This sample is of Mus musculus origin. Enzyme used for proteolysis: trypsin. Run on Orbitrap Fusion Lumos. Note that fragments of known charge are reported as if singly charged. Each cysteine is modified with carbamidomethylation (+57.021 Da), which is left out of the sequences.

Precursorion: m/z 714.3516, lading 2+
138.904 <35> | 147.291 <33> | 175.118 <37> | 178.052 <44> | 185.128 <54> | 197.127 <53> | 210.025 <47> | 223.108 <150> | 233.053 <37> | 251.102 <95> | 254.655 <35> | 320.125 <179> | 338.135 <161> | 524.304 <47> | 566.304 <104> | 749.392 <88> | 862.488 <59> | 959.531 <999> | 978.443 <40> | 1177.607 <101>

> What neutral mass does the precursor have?
Take the m/z, subtract 1.00728, multiply what remains by 2, and you get 1426.689 Da.

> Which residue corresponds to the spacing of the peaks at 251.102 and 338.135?
A difference of 87.033 is observed; it matches serine (S), residue mass 87.032.

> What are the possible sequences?
SYSMPIGIEFQR
P(correct): 99%

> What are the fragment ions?
959.53: y8
320.13: b3-H2O
338.14: b3
223.11: a2
1177.61: y10
251.10: b2
749.39: y6
175.12: y1

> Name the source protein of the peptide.
Protein lin-9 homolog (Lin9, Q8C735), residues 375 to 386.

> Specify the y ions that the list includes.
y1, y6, y8 and y10.